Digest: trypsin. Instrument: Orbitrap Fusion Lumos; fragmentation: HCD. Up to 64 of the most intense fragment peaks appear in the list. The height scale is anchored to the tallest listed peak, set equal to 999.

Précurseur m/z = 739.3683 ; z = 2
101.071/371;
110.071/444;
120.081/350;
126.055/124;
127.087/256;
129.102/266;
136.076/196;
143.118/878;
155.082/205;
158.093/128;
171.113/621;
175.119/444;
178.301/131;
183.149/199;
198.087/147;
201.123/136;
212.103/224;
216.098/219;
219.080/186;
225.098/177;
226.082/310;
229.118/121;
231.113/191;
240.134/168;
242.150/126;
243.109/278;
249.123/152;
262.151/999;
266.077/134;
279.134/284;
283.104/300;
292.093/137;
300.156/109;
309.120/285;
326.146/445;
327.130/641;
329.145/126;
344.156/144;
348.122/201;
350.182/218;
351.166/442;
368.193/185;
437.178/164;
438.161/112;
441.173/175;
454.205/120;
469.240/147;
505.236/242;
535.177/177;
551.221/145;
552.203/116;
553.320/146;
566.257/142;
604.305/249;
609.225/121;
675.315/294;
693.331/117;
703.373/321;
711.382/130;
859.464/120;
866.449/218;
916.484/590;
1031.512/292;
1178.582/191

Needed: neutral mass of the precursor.
Result 1476.722 Da; calc: (m/z − 1.00728) × 2.

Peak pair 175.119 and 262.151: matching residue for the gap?
Spacing 87.032 -> serine (S), residue mass 87.032.

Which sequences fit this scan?
1. AVEFDGGVVVGADSR, probability 0.99

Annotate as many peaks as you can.
120.081 -> immonium F | 143.118 -> a2 | 158.093 -> y1-NH3 | 171.113 -> b2 | 175.119 -> y1 | 262.151 -> y2 | 300.156 -> b3 | 329.145 -> int. DGGV | 505.236 -> y5 | 604.305 -> y6 | 703.373 -> y7 | 859.464 -> y9 | 916.484 -> y10 | 1031.512 -> y11 | 1178.582 -> y12

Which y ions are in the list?
y1, y2, y5, y6, y7, y9, y10, y11 and y12.